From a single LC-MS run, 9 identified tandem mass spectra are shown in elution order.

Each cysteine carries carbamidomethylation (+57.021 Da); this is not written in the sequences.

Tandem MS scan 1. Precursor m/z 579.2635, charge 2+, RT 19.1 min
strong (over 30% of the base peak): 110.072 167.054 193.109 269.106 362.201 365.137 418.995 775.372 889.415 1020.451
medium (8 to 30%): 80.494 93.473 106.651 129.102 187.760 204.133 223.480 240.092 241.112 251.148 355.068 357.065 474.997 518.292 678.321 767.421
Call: HMNPCGVGTGK
Match confidence: 0.99
Mass error: +0.6 ppm
Protein: Bifunctional purine biosynthesis protein PurH (purH, A0ABM5LTC5)
Protein's organism: Bacillus atrophaeus
Order not shown by the fragments: G6-V7, G8-T9, G10-K11
Ions assigned: Imm-H = 110.072 | y1-H2O = 129.102 | y2 = 204.133 | a2 = 241.112 | b2 = 269.106 | y4 = 362.201 | b3-H2O = 365.137 | y6 = 518.292 | y7 = 678.321 | y8 = 775.372 | y9 = 889.415 | y10 = 1020.451

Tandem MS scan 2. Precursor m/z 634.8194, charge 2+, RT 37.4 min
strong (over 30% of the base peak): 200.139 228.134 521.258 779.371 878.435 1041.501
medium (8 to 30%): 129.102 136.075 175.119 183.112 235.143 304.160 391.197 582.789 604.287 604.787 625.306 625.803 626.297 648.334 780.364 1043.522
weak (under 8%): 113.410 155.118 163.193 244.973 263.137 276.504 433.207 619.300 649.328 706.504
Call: NIYVMSKEER
Match confidence: 0.99
Mass error: +0.9 ppm
Protein: Glutamine synthetase (BATR1942_06540, A0ABM5LWZ5)
Protein's organism: Bacillus atrophaeus
Order not shown by the fragments: N1-I2, S6-K7
Ions assigned: Imm-Y = 136.075 | y1 = 175.119 | a2 = 200.139 | b2 = 228.134 | internal-YV-CO = 235.143 | internal-YV = 263.137 | y2 = 304.160 | b3 = 391.197 | y3 = 433.207 | y8++ = 521.258 | b5-NH3 = 604.287 | precursor-H2O++ = 625.803 | precursor-NH3++ = 626.297 | y5 = 648.334 | y6 = 779.371 | y7 = 878.435 | y8 = 1041.501

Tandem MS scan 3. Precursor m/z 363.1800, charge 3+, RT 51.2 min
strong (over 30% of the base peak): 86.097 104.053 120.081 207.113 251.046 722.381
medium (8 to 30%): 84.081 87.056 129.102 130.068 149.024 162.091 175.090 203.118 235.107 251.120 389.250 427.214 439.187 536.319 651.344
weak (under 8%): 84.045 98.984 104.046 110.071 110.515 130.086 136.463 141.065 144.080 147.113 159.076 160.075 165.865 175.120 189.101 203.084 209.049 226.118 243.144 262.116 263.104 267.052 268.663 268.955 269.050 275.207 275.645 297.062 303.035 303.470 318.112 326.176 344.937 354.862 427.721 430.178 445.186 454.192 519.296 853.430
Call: SFMADFNKK
Match confidence: 0.99
Mass error: +1.2 ppm
Protein: ABC transporter ferrioxamine binding lipoprotein (BATR1942_17840, A0ABM5M2Q3)
Protein's organism: Bacillus atrophaeus
Order not shown by the fragments: S1-F2
Ions assigned: Imm-K-NH3 = 84.081 | Imm-N = 87.056 | Imm-M = 104.053 | Imm-F = 120.081 | y1-H2O = 129.102 | y1-NH3 = 130.086 | y1 = 147.113 | internal-MA-CO = 175.090 | internal-MA = 203.084 | a2 = 207.113 | b2 = 235.107 | internal-NK = 243.144 | internal-FN = 262.116 | internal-DF = 263.104 | y4++ = 268.663 | y2 = 275.207 | internal-MAD = 318.112 | y5++ = 326.176 | y3 = 389.250 | y7++ = 427.214 | y4-NH3 = 519.296 | y4 = 536.319 | y5 = 651.344 | y6 = 722.381 | y7 = 853.430

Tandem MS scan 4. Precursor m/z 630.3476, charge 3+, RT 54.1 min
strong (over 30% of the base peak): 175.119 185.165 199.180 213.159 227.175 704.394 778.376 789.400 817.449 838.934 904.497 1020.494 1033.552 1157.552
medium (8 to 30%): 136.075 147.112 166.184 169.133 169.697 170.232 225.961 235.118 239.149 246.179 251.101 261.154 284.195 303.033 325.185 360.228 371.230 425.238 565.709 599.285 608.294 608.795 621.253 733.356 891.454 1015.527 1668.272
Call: VLVLAVHPHM[Oxidation]ETSVVNK
Match confidence: 0.90
Mass error: -1.6 ppm
Protein: Nitroreductase (BATR1942_15900, A0ABN3ZDM7)
Protein's organism: Bacillus atrophaeus
Order not shown by the fragments: V1-L2, L4-H7, P8-V14
Ions assigned: y1 = 147.112 | a2 = 185.165 | b2 = 213.159 | y2 = 261.154 | internal-VLA = 284.195 | y3 = 360.228 | y14++ = 789.400 | y15++ = 838.934 | y10 = 1157.552

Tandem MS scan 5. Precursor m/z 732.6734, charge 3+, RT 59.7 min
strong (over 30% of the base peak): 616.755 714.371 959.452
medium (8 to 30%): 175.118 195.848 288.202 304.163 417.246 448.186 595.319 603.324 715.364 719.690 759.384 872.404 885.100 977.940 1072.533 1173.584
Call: KNMNEYDQTISNYYKER
Match confidence: 0.90
Mass error: +1.4 ppm
Protein: NfrA (BATR1942_16965, A0ABM5M2L0)
Protein's organism: Bacillus atrophaeus
Order not shown by the fragments: K1-D7, N12-Y13, Y14-K15
Ions assigned: y1 = 175.118 | y2 = 304.163 | b7++ = 448.186 | y4 = 595.319 | y6 = 872.404 | y7 = 959.452 | y8 = 1072.533 | y9 = 1173.584

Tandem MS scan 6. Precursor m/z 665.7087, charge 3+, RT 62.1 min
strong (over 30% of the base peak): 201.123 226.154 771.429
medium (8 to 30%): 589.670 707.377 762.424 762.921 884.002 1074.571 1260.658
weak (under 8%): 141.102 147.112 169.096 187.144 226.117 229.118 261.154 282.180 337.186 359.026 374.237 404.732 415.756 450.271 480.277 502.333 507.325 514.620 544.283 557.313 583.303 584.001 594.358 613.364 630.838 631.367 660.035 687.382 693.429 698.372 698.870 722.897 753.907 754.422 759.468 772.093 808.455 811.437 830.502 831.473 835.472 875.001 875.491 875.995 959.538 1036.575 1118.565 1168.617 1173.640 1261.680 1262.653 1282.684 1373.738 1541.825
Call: DIPKPALSVDEAKEKLNK
Match confidence: 0.99
Mass error: -0.3 ppm
Protein: Spore membrane component (BATR1942_09340, A0ABM5LYI6)
Protein's organism: Bacillus atrophaeus
Order not shown by the fragments: D1-I2
Ions assigned: internal-PA-CO = 141.102 | y1 = 147.112 | internal-PA = 169.096 | a2 = 201.123 | internal-PK = 226.154 | b2 = 229.118 | y2 = 261.154 | internal-PAL = 282.180 | y3 = 374.237 | y7++ = 415.756 | y8++ = 480.277 | y4 = 502.333 | internal-PKPAL = 507.325 | b11++ = 583.303 | y16+++ = 589.670 | internal-PKPALS = 594.358 | y5-H2O = 613.364 | y11++ = 630.838 | y5 = 631.367 | precursor-NH3+++ = 660.035 | y12++ = 687.382 | y13++ = 722.897 | y6 = 759.468 | y14-H2O++ = 762.424 | y14-NH3++ = 762.921 | y14++ = 771.429 | b15++ = 811.437 | y7 = 830.502 | y15++ = 835.472 | y16-H2O++ = 875.001 | y16-NH3++ = 875.491 | y16-NH3++ iso1 = 875.995 | y16++ = 884.002 | y8 = 959.538 | b10 = 1036.575 | y9 = 1074.571 | y10 = 1173.640 | y11 = 1260.658 | y12 = 1373.738 | y14 = 1541.825

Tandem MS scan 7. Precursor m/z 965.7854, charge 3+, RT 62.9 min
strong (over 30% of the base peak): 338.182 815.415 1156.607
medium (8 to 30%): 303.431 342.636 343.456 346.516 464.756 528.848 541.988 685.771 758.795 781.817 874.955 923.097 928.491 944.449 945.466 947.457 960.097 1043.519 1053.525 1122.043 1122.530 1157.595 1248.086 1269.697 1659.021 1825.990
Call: GM[Oxidation]M[Oxidation]TTVHSYTNDQQILDLPHKDYR
Match confidence: 0.90
Mass error: +0.6 ppm
Protein: Glyceraldehyde-3-phosphate dehydrogenase (BATR1942_14955, A0ABM5M1G9)
Protein's organism: Bacillus atrophaeus
Order not shown by the fragments: G1-V6, S8-D12, P19-D22, Y23-R24
Ions assigned: y2 = 338.182 | y7++ = 464.756 | b12++ = 685.771 | y6 = 815.415 | y7 = 928.491 | precursor-CH4SO+++ = 944.449 | precursor-NH3+++ = 960.097 | y8 = 1043.519 | y17++ = 1053.525 | y18++ = 1122.043 | y9 = 1156.607 | y10 = 1269.697

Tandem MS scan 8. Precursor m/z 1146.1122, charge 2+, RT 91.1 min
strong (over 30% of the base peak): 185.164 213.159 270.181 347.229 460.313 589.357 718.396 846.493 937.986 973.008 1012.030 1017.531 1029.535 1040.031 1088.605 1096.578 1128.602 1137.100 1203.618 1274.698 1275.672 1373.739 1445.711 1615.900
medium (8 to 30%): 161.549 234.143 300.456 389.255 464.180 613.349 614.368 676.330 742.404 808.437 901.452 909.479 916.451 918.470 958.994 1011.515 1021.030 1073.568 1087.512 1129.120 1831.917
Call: VIGFGSDNKVADLEKEELLSK
Match confidence: 0.99
Mass error: +1.8 ppm
Protein: ATP-dependent Clp protease ATP-binding subunit ClpX (clpX, A0ABM5LZN5)
Protein's organism: Bacillus atrophaeus
Order not shown by the fragments: S6-D7, N8-K9, A11-D12, L13-E14, S20-K21
Ions assigned: a2 = 185.164 | b2 = 213.159 | y2 = 234.143 | b3 = 270.181 | y3 = 347.229 | y4 = 460.313 | y5 = 589.357 | b7 = 676.330 | y6 = 718.396 | y14++ = 808.437 | y7 = 846.493 | b9-NH3 = 901.452 | y16++ = 909.479 | b17++ = 916.451 | b9 = 918.470 | y17++ = 937.986 | b18++ = 973.008 | y18++ = 1011.515 | b10 = 1017.531 | b19-NH3++ = 1021.030 | b19++ = 1029.535 | y19++ = 1040.031 | y9 = 1088.605 | y20++ = 1096.578 | precursor-H2O++ = 1137.100 | b12 = 1203.618 | y11 = 1274.698 | y12 = 1373.739 | b14 = 1445.711 | y14 = 1615.900 | b17 = 1831.917

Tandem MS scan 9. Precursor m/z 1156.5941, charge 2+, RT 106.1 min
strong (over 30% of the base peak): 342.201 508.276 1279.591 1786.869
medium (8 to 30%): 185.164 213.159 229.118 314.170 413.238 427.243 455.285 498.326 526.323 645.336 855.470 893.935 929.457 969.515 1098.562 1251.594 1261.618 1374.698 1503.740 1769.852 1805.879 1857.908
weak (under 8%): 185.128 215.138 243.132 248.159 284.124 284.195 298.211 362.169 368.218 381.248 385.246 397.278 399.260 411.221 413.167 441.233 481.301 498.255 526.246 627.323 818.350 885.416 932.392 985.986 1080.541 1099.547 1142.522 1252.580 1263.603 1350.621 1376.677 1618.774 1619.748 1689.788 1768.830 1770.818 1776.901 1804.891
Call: LVELAPADELYENPLHPYTK
Match confidence: 0.99
Mass error: +0.0 ppm
Protein: Oligopeptide ABC transporter ATP-binding protein (BATR1942_03370, A0ABN3Z9S8)
Protein's organism: Bacillus atrophaeus
Order not shown by the fragments: L1-V2, P14-L15, T19-K20
Ions assigned: internal-LA = 185.128 | a2 = 185.164 | b2 = 213.159 | internal-EL-CO = 215.138 | internal-VE = 229.118 | internal-EL = 243.132 | y2 = 248.159 | internal-PAD = 284.124 | internal-ELA = 314.170 | b3 = 342.201 | internal-PYT = 362.169 | y3 = 411.221 | internal-PADE = 413.167 | internal-VELA = 413.238 | b4 = 455.285 | a5 = 498.326 | y4 = 508.276 | internal-PADEL = 526.246 | b5 = 526.323 | y5-H2O = 627.323 | y5 = 645.336 | y7 = 855.470 | y15-NH3++ = 885.416 | y15++ = 893.935 | y16++ = 929.457 | y8 = 969.515 | y17++ = 985.986 | y9-H2O = 1080.541 | y9 = 1098.562 | y10 = 1261.618 | y11 = 1374.698 | y12 = 1503.740 | y13 = 1618.774 | y14 = 1689.788 | y15-H2O = 1768.830 | y15-NH3 = 1769.852 | a16 = 1776.901 | y15 = 1786.869 | b16 = 1804.891 | b16 iso1 = 1805.879 | y16 = 1857.908

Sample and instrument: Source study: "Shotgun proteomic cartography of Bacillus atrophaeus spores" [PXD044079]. Sampled organism(s): Bacillus atrophaeus ATCC 9372. Conditions of this sample: strain: ATCC 9372; material: spores; extract: SDS-PAGE single band, trypsin digest. The proteins had been digested by trypsin. Note that the instrument was Q Exactive HF.